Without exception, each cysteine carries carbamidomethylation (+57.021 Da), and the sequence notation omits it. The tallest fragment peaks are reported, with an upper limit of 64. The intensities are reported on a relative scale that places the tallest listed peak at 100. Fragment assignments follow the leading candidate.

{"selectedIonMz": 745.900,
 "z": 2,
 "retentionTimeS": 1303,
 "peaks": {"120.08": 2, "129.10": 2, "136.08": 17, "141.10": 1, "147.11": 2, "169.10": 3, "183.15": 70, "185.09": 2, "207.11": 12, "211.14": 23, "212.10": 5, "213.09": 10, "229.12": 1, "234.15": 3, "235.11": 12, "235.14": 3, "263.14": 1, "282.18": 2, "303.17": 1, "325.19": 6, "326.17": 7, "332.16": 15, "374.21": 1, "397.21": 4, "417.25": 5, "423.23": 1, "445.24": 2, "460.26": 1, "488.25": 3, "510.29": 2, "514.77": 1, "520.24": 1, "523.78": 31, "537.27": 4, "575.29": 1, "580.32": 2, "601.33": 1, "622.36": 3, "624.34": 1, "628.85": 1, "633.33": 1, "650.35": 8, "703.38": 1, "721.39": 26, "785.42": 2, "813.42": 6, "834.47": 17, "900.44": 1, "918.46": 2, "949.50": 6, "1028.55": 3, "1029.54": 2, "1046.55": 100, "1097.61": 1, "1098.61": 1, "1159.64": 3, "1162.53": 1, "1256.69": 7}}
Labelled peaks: 147.11 = y1 +K, 234.15 = y2 +S, 397.21 = y3 +Y, 510.29 = y4 +I, 624.34 = y5 +N, 721.39 = y6 +P, 834.47 = y7 +L, 949.50 = y8 +D, 1046.55 = y9 +P, 523.78 = y9 2+, 1159.64 = y10 +I, 580.32 = y10 2+, 1256.69 = y11 +P, 628.85 = y11 2+, 235.11 = b2 +YA, 332.16 = b3 +P, 445.24 = b4 +I, 129.10 = y1-H2O, 703.38 = y6-H2O, 1028.55 = y9-H2O, 1029.54 = y9-NH3, 514.77 = y9-H2O 2+, 207.11 = a2, 417.25 = a4, 141.10 = internal-AP-CO, 169.10 = internal-AP, 183.15 = internal-PI-CO, 185.09 = internal-PD-CO, 211.14 = internal-PI, 212.10 = internal-PN, 213.09 = internal-PD, 229.12 = internal-DL, 282.18 = internal-API, 325.19 = internal-LPN, 326.17 = internal-IPD, 423.23 = internal-PIPD, 488.25 = internal-PNIY, 537.27 = internal-PDLPN, 575.29 = internal-PNIYS, 650.35 = internal-PDLPNI, 136.08 = Imm-Y
Proposed peptide: YAPIPDLPNIYSK, confident
Explained intensity: 94%
Cleavages seen: 11 of 12
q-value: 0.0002
Taxon: Plasmodium falciparum
Measured neutral mass: 1489.785 Da
Order taken from the database: Y1-A2

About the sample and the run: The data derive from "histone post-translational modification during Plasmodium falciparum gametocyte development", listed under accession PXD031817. Species sampled: Plasmodium falciparum 3D7. Sample conditions: strain: 3D7; material: gametocytes; extract: acid-extracted histones, in-gel digest. The digesting enzyme was trypsin. Acquisition was done on Q Exactive Plus.